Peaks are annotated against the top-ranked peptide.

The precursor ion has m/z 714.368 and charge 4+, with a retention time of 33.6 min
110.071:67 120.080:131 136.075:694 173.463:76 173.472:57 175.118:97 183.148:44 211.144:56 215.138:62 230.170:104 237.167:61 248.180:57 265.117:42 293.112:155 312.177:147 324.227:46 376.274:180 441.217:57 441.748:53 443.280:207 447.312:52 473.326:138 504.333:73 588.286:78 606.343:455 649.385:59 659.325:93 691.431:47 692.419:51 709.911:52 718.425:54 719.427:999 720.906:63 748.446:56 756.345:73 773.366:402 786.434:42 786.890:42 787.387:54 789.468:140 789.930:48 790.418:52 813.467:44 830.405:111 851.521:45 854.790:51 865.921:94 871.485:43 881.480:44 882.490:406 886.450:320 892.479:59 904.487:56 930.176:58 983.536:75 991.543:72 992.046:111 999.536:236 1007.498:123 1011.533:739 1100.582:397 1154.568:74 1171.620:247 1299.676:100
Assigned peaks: y1+ = 175.118; y2+ = 312.177; y3+ = 441.217; y4+ = 588.286; y5+ = 659.325; y6+ = 773.366; y7+ = 886.450; y8+ = 999.536; y9+ = 1100.582; y10+ = 1171.620; y11+ = 1299.676; y14++ = 786.890; y15++ = 830.405; y16++ = 865.921; b2+ = 443.280; b3+ = 606.343; b4+ = 719.427; b5+ = 882.490; b6+ = 1011.533; y6-NH3+ = 756.345; a4+ = 691.431; a6+ = 983.536; TL internal = 215.138; YE-CO internal = 265.117; YE internal = 293.112; imm. H = 110.071; imm. F = 120.080; imm. Y = 136.075; tag ion = 230.170; y14++ 13C = 787.387
Candidate: [TMT6plex]-NVYLYEIASGSEQATLINAFEHR
Est. probability: 0.99
PTMs: a TMT 6/10/11-plex tag on the N-terminus
Elemental formula: C125[13C]4H197N32[15N]O40
Matched intensity: 75%
Bond coverage: 19 of 22
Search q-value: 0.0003
Protein match: Uncharacterized protein (CTHT_0034550, G0S6D7)
Protein positions: 37-59
Taxon: Chaetomium thermophilum
Observed mass: 2853.443 Da

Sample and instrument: The sample was prepared from Thermochaetoides thermophila. The digestion used trypsin. Fragmentation by HCD; spectra measured on Q Exactive Plus.